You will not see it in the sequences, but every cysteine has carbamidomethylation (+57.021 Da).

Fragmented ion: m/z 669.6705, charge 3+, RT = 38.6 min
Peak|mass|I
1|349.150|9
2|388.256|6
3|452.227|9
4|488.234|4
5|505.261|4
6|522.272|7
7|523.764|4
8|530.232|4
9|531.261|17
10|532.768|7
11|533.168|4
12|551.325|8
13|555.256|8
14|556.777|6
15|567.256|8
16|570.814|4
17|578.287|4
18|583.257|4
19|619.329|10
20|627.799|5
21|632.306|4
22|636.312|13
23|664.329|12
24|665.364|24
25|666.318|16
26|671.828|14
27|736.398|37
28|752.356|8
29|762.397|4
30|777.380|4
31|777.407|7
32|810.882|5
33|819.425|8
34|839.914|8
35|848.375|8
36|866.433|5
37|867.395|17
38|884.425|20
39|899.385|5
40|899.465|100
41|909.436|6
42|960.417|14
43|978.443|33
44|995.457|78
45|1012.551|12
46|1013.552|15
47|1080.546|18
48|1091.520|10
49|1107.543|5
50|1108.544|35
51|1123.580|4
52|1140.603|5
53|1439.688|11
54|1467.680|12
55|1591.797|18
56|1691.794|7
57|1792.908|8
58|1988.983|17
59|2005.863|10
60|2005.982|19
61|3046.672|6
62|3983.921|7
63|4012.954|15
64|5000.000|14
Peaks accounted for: 899.465: y8; 995.457: b9; 736.398: y7; 1108.544: b10; 978.443: b9-NH3; 665.364: y6; 1080.546: a10; 867.395: b8; 666.318: b6; 671.828: b12²⁺; 636.312: b11²⁺; 1012.551: y9; 1091.520: b10-NH3; 452.227: b4; 349.150: internal YAN; 551.325: y5; 567.256: b5; 388.256: y4; 1140.603: y10; 627.799: b11-NH3²⁺; 570.814: y10²⁺; 1123.580: y10-NH3
Peptide call: KDHADVSNQLYANYAIGK (0.99)
Modifications: none
Calculated mass: 2005.9858 Da
Precursor mass error: +1.9 ppm
Cleavages seen: 10 of 17
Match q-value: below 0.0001
Measured neutral mass: 2005.990 Da
Stretches of unproven order: K1-A4, S7-N8, A15-K18

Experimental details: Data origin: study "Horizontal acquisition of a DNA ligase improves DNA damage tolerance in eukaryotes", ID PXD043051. In terms of species, the sample is from Adineta vaga. Experimental condition: material: whole animal soluble protein extract. Peptides were produced with trypsin as the protease. Data were collected on timsTOF Pro.